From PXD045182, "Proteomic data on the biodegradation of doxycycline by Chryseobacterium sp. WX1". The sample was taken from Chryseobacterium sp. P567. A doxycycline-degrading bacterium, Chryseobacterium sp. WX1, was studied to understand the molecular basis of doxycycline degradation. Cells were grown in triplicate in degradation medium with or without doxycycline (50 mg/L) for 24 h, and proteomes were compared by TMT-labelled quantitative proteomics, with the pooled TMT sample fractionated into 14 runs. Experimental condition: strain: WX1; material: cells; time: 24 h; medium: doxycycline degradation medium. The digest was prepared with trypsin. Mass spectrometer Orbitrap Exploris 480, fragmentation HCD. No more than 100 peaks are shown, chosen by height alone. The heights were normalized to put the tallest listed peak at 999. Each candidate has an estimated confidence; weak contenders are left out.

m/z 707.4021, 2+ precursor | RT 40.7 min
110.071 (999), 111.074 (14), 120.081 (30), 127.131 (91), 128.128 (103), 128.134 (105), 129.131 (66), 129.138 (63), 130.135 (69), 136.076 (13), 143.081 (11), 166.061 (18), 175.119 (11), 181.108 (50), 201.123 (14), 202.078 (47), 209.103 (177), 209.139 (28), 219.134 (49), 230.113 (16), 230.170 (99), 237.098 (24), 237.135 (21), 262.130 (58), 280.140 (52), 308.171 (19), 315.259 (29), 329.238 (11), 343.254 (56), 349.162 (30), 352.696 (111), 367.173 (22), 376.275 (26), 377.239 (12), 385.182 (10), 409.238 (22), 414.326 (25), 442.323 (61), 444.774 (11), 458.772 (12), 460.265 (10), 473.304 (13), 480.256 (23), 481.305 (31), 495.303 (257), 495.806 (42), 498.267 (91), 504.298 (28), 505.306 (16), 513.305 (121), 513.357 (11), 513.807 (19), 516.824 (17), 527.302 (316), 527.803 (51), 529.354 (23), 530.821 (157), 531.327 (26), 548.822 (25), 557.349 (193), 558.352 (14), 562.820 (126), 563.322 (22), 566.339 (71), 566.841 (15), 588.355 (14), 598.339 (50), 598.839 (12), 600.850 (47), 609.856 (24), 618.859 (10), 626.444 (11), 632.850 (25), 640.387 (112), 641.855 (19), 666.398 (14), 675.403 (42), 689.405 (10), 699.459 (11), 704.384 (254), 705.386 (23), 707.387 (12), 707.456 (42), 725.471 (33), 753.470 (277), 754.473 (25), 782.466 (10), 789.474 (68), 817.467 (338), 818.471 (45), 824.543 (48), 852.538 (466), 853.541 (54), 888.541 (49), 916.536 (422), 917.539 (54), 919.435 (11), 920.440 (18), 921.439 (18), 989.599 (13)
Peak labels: H immonium 110.071, b6-CH4SO 852.538, b6 916.536, b5 817.467, b7++ 527.302, b5-CH4SO 753.470, b4 704.384, b3 557.349, int(HA) 209.103, b8++ 562.820, b4-CH4SO 640.387, reporter ion 128.134, reporter ion 128.128, cleaved tag 230.170, reporter ion 127.131, y5 498.267, reporter ion 130.135, a5 789.474, reporter ion 129.131, reporter ion 129.138, b2 442.323, b1 343.254, b6 M+1 917.539, b6-CH4SO M+1 853.541, int(HAA) 280.140, b7++ M+1 527.803, int(HA-CO) 181.108, b9++ 598.339, y2 219.134, a6 888.541, b5 M+1 818.471, precursor-CH4SO++ 675.403, a1 315.259, int(VH-CO) 209.139, b10-H2O++ 632.850, a2 414.326, b5-CH4SO M+1 754.473, a3 529.354, b4 M+1 705.386, y5-H2O 480.256, b8++ M+1 563.322, int(HAAS) 367.173, int(VH) 237.135, b10++ 641.855, int(VHA) 308.171, int(AAS) 230.113, H immonium M+1 111.074, y2-H2O 201.123, b3 M+1 558.352, b7-CH4SO 989.599, b9++ M+1 598.839, int(AA) 143.081
Candidate: [TMT6plex]-LVDM[Oxidation]LVHAASL
Reliability: confident, 99%
Formula: C60[13C]4H109N14[15N]O18S
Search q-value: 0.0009
Precursor neutral mass: 1412.790 Da